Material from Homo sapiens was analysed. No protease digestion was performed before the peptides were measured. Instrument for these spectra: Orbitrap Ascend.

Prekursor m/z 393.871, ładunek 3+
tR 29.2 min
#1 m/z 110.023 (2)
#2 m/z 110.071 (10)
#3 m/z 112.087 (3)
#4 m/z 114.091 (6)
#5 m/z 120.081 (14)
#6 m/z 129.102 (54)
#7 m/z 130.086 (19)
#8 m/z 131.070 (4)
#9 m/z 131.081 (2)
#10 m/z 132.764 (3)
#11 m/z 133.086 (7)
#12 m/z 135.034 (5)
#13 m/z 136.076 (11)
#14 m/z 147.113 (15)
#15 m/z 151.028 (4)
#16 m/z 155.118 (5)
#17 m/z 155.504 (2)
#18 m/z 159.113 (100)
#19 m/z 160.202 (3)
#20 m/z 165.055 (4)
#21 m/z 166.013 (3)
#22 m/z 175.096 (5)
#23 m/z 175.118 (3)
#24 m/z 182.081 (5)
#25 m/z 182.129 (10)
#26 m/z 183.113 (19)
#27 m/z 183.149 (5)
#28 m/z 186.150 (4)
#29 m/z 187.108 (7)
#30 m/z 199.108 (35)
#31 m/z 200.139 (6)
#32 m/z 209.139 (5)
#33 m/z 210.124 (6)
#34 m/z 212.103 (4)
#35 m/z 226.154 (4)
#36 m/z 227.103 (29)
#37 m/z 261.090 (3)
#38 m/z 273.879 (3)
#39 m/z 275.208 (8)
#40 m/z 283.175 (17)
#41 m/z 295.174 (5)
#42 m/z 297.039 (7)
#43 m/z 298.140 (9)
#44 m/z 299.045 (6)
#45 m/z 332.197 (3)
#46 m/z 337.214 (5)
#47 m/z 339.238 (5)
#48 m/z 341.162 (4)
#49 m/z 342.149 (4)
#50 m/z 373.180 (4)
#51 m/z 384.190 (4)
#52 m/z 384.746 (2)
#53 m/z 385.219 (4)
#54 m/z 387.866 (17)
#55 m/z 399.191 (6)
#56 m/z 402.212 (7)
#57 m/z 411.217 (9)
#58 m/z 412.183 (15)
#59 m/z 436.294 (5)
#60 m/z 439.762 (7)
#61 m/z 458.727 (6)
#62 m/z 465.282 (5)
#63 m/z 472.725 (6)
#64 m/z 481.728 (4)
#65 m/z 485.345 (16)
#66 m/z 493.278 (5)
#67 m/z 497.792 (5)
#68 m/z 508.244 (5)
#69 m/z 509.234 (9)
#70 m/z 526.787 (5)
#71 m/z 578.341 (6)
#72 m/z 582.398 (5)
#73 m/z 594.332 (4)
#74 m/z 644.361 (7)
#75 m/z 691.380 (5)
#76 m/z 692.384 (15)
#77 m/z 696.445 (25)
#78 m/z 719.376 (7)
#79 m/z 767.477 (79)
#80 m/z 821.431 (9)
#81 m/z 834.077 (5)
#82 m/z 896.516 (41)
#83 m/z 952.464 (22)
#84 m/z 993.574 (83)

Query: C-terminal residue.
Residue: lysine (K).

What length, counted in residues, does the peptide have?
10 residues.

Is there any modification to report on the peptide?
None.

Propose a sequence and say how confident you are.
1. QVMENGRFAK	99%

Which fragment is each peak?
112.09 = R-NH3 immonium; 120.08 = F immonium; 129.10 = y1-H2O; 130.09 = y1-NH3; 147.11 = y1; 183.11 = y3^2; 200.14 = a2; 210.12 = b2-H2O; 341.16 = b3-H2O; 342.15 = b3-NH3; 387.87 = prec-H2O^3; 399.19 = b7-H2O^2; 402.21 = y7-H2O^2; 411.22 = y7^2; 472.73 = b8-H2O^2; 481.73 = b8^2; 508.24 = b9-H2O^2; 578.34 = y5; 692.38 = y6; 821.43 = y7; 952.46 = y8
Probably mixed in: SVPEAGGPPIKK (3+), giving 187.11 = b2; 275.21 = y2; 485.35 = y4; 582.40 = y5; 696.45 = y7; 767.48 = y8; 896.52 = y9; 993.57 = y10